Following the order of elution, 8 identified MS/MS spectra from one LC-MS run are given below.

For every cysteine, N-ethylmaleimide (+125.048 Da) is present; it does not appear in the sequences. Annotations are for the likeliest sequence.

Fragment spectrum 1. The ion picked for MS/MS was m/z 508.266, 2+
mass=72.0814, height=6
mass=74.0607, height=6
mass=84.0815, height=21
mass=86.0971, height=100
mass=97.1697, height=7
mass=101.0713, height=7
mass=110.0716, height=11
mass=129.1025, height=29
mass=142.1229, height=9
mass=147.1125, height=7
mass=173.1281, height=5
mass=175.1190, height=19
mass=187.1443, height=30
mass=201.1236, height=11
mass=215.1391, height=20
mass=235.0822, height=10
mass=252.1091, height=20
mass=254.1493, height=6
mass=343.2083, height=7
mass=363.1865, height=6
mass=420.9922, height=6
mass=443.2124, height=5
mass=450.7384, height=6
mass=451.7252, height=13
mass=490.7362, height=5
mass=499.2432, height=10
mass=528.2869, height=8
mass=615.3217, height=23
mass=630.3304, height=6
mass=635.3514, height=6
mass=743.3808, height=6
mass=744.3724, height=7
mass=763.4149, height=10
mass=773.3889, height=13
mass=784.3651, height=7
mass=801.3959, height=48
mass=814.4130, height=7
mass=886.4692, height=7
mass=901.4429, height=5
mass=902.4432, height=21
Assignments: y1 +R 175.12, y5 630.33, y6 +N 744.37, y7 +G 801.40, y8 +T 902.44, y8++ 451.73, b2 +IT 215.14, y7-NH3 784.37, y8-NH3++ 443.21, b3-H2O 254.15, a2 187.14, immonium T 74.06, immonium L/I 86.10
Possible identities:
  ITGNNNNLR (confidence 99%)
Modified residues: none
Neutral mass: 1014.517 Da

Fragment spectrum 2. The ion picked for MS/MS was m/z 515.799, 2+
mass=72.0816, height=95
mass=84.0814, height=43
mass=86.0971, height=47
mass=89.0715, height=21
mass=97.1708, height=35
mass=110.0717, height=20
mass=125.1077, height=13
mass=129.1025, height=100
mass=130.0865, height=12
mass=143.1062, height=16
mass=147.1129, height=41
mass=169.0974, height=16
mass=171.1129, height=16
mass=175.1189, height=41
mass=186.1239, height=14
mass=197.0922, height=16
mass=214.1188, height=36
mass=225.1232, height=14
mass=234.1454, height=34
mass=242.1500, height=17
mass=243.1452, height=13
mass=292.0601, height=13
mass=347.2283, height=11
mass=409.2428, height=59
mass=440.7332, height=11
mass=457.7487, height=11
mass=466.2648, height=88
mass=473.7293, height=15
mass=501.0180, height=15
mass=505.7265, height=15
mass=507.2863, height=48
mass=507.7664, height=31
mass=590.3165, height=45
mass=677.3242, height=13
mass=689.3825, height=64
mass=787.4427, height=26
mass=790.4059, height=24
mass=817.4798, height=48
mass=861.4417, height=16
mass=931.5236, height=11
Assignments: y1 +K 147.11, y2 +S 234.15, y3 +L 347.23, y5 +NE 590.32, y6 +V 689.38, y7 +K 817.48, y7++ 409.24, y8 +N 931.52, y8++ 466.26, b2 +VN 214.12, y1-H2O 129.10, y1-NH3 130.09, y8-NH3++ 457.75, b2-NH3 197.09, a2 186.12, prec-NH3++ 507.29, internal-NK 243.15, immonium V 72.08, immonium K-NH3 84.08, immonium L/I 86.10
Possible identities:
  VNKVNELSK (confidence 99%)
Modified residues: none
Neutral mass: 1029.583 Da

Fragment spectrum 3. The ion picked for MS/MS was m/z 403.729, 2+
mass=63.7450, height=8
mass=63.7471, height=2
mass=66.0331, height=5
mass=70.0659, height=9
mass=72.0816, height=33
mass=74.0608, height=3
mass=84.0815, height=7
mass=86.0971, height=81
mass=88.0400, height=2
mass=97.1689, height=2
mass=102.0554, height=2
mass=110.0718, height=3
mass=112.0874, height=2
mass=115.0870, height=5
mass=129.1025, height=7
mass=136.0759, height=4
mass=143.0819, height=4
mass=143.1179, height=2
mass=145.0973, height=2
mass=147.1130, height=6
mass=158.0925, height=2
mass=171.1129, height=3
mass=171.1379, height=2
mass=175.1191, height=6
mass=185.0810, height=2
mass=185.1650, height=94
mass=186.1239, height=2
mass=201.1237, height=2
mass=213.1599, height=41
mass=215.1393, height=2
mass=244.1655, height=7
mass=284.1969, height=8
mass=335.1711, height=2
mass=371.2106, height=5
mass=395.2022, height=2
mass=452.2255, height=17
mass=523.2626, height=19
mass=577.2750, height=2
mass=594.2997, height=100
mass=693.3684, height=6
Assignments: y1 +R 175.12, y3 +YG 395.20, y4 +G 452.23, y5 +A 523.26, y6 +A 594.30, y7 +V 693.37, b2 +LV 213.16, b3 +A 284.20, y1-NH3 158.09, y6-NH3 577.28, a2 185.17, internal-AA-CO 115.09, internal-AA 143.08, internal-VA-CO 143.12, internal-VA 171.11, immonium V 72.08, immonium L/I 86.10, immonium R-NH3 112.09, immonium Y 136.08
Possible identities:
  LVAAGYGR (confidence 99%)
Modified residues: none
Neutral mass: 805.443 Da

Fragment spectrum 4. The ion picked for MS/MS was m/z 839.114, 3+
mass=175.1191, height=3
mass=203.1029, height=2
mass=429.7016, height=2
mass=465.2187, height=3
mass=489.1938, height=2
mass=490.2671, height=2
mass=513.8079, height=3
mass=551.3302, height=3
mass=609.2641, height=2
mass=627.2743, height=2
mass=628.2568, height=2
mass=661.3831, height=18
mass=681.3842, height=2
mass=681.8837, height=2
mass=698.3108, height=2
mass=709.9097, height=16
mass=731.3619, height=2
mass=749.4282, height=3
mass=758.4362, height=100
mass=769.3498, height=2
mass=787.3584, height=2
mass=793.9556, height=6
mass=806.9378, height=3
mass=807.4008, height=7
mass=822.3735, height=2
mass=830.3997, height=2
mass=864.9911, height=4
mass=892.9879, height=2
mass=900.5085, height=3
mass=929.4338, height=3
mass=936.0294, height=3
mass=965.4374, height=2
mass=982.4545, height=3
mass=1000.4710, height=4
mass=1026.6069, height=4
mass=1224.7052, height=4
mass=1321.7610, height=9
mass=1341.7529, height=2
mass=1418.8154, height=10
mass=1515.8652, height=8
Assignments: y1 +R 175.12, y10 1026.61, y10++ 513.81, y12 +PT 1224.71, y13 +P 1321.76, y13++ 661.38, y14 +P 1418.82, y14++ 709.91, y15 +P 1515.87, y15++ 758.44, y16++ +A 793.96, y18++ +AA 864.99, y19++ +A 900.51, y20++ +A 936.03, b2 +TT 203.10, b5 +NGD 489.19, b9 787.36, b11 +AA 929.43, b12 +A 1000.47, y15-H2O++ 749.43, b7-H2O 627.27, b7-NH3 628.26, b8-H2O 698.31, b9-H2O 769.35, b12-H2O 982.45, internal-PPPPT 490.27
Possible identities:
  TTNGDGVAAAAAPPPPTPAVQGSALKR (confidence 90%)
Modified residues: none
Neutral mass: 2514.320 Da

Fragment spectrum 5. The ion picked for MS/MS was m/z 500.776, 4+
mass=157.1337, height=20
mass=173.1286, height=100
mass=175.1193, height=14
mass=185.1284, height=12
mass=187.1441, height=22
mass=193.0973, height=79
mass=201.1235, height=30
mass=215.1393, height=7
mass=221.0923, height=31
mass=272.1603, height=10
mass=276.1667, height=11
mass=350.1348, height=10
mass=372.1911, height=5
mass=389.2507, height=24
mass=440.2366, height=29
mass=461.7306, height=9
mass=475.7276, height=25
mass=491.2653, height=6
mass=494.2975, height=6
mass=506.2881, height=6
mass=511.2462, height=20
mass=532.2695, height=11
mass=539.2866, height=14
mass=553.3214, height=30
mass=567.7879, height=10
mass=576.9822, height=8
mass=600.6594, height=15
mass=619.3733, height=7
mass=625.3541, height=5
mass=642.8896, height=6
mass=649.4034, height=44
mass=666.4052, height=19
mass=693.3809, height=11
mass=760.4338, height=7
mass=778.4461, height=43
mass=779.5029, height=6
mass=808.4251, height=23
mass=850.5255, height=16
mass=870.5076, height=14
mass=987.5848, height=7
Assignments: y1 +R 175.12, y4 +GHA 440.24, y5 +L 553.32, y6 +L 666.41, y8 +AL 850.53, y9 +H 987.58, y9++ 494.30, y12++ +HNF 693.38, y14++ +TE 808.43, y14+++ 539.29, y15+++ +L 576.98, y16+++ +A 600.66, b2 +SL 201.12, b3 +A 272.16, a2 173.13, internal-LA-CO 157.13, internal-LA 185.13, internal-LT-CO 187.14, internal-LT 215.14
Possible identities:
  SLALTEHNFHALLLGHAR (confidence 99%)
Modified residues: none
Neutral mass: 1999.075 Da
Likely interfering peptide: GYEFLLTR (2+), giving b2 221.09, y2 276.17, b3 350.13, y3 389.25, y5 649.40, y6 778.45

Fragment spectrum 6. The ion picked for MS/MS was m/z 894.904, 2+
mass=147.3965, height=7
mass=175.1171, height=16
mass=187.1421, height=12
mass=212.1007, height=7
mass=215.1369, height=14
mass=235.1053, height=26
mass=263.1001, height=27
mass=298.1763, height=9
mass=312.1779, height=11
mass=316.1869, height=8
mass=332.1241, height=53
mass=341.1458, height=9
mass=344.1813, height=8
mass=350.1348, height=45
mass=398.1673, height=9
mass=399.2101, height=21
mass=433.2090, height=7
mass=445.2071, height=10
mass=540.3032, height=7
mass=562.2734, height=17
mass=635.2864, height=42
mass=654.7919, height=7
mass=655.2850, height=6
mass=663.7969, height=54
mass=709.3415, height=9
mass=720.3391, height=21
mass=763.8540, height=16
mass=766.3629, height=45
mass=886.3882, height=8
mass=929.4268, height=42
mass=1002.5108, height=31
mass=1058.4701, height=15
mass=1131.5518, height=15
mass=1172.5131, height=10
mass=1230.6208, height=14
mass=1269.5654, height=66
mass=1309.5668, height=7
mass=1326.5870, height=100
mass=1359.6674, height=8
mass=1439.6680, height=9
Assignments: y1 +R 175.12, y2 +H 312.18, y3 +S 399.21, y4 +Y 562.27, y5 +F 709.34, y6 +G 766.36, y7 +Y 929.43, y8 +E 1058.47, y9 +N 1172.51, y10 +P 1269.57, y10++ 635.29, y11 +G 1326.59, y11++ 663.80, y12 +L 1439.67, y12++ 720.34, y13++ +S 763.85, b2 +DF 263.10, b3 +S 350.13, y11-NH3 1309.57, y11-H2O++ 654.79, y11-NH3++ 655.29, b3-H2O 332.12, b4-H2O 445.21, a2 235.11, prec-NH3++ 886.39, internal-PNE 341.15, internal-GPNE 398.17
Possible identities:
  DFSLGPNEYGFYSHR (confidence 99%)
Modified residues: none
Neutral mass: 1787.793 Da
Likely interfering peptide: TITLEVEPSDTIENVK (2+), giving b2 215.14, b3 316.19, y9 1002.51, y10 1131.55, y11 1230.62, y12 1359.67

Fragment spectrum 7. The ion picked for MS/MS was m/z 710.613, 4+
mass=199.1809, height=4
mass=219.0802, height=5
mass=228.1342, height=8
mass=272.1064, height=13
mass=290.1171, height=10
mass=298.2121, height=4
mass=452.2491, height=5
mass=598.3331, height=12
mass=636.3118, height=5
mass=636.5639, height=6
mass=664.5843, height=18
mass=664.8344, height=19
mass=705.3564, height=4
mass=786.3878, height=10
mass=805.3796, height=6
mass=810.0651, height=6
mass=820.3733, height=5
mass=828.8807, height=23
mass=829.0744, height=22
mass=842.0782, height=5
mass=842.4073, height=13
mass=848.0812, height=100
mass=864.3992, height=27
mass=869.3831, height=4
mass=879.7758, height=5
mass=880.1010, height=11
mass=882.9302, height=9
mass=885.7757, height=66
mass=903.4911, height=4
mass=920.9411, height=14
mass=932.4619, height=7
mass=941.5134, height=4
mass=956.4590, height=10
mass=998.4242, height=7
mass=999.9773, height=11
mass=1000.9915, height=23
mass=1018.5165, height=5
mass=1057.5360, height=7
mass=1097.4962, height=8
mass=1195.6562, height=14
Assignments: y8 903.49, y8++ 452.25, y9 +D 1018.52, y15++ 882.93, y16++ +V 932.46, y17++ +H 1000.99, y18++ +I 1057.54, y18+++ 705.36, y20+++ +NE 786.39, y21+++ +A 810.07, y22+++ +G 829.07, y23+++ +G 848.08, y23++++ 636.31, y24+++ +L 885.78, y24++++ 664.58, b3 +ALL 298.21, internal-LGG 228.13, y23++++ 13C 636.56, y24++++ 13C 664.83
Possible identities:
  ALLGGANEIHVFNRDVDDTADRIAEK (confidence 90%)
Modified residues: none
Neutral mass: 2838.423 Da

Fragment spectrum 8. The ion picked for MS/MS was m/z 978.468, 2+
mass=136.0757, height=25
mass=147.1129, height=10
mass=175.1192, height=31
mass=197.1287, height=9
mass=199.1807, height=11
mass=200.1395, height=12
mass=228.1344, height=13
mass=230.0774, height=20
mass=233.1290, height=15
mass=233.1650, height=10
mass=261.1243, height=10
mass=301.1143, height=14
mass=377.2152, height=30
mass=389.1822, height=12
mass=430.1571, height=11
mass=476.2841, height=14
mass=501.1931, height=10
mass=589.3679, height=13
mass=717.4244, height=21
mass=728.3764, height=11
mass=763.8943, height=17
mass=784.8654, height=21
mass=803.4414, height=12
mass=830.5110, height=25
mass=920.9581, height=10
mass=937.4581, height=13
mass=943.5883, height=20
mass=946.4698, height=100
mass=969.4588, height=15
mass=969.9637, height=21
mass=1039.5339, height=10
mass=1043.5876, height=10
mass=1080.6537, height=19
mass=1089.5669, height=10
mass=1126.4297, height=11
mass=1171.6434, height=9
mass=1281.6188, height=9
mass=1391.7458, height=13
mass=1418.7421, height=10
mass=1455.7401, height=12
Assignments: y1 +R 175.12, y3 +TT 377.22, y4 +V 476.28, y5 +L 589.37, y6 +Q 717.42, y7 +L 830.51, y8 +L 943.59, y9 +H 1080.65, y11 +CM(+15.99) 1455.74, y11++ 728.38, y12++ +A 763.89, y15++ +NAE 920.96, b2 +DN 230.08, b3 +A 301.11, b4 +E 430.16, b5 +A 501.19, b9 1126.43, y11-CH4SO 1391.75, prec-CH4SO++ 946.47, prec-H2O++ 969.46, prec-NH3++ 969.96
Possible identities:
  DNAEACM(+15.99)HLLQLVTTR (confidence 99%)
Modified residues: oxidation on M7
Neutral mass: 1954.921 Da

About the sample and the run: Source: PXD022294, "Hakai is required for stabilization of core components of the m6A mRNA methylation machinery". The sample was sourced from Drosophila melanogaster. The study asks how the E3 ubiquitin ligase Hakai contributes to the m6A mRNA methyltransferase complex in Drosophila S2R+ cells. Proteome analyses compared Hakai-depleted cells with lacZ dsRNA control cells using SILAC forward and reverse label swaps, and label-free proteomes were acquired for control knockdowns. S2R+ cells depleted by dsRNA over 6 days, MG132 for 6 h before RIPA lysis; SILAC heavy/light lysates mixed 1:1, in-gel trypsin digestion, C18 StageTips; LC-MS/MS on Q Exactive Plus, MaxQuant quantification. Conditions of this sample: strain: S2R+; material: cells; genotype: control knockdown (lacZ dsRNA). Proteins were proteolysed with trypsin. Instrument and fragmentation method: Q Exactive Plus, HCD.